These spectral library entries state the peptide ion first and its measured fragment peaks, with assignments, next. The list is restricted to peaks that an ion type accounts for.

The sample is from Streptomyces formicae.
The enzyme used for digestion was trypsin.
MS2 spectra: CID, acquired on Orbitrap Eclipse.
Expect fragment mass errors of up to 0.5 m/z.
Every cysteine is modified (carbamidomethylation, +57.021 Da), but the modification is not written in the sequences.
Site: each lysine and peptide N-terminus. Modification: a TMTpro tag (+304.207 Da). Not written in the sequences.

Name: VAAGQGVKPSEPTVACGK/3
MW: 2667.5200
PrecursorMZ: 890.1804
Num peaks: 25
404.3 223 b_1
475.3 127 b_2
508.4 141 y_2
546.4 110 b_3
660.4 999 b_8(2+)
668.4 250 y_3
731.4 117 b_5
739.5 444 y_4
740.3 95 y_4 M+1
752.5 89 b_10(2+)
788.5 143 b_6
817.0 473 b_11(2+)
859.5 116 a_7
965.6 147 b_14(2+)
970.0 160 y_13(2+)
1001.1 109 b_15(2+)
1036.6 773 y_7
1037.6 502 y_7 M+1
1098.1 142 y_16(2+)
1133.6 447 y_17(2+)
1165.7 87 y_8
1319.9 176 b_8
1320.8 152 b_8 M+1
1349.8 760 y_10
1350.8 728 y_10 M+1
Est. probability: 99%